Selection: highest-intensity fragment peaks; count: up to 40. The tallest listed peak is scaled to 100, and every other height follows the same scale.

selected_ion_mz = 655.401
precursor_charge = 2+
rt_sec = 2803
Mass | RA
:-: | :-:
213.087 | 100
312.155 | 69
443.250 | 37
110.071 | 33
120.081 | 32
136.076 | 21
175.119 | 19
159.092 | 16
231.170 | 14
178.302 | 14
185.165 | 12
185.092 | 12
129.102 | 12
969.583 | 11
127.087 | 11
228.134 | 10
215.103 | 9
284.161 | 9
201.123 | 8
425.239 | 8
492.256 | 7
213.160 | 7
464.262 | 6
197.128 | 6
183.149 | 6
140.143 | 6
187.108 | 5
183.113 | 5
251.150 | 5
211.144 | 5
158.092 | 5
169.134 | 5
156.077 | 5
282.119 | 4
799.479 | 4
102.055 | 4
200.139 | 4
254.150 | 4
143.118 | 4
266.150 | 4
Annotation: 175.119 [y1 +R], 799.479 [y7], 969.583 [y9 +GL], 228.134 [b2 +LN], 158.092 [y1-NH3], 200.139 [a2]
Rank 1: LNIGLQNGVLLR
Confidence: 75%
Measured neutral mass: 1308.787 Da

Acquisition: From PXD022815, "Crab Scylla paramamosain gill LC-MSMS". Source organism: Scylla paramamosain. The proteins had been digested by trypsin. Instrument: Orbitrap Fusion Lumos; fragmentation: HCD.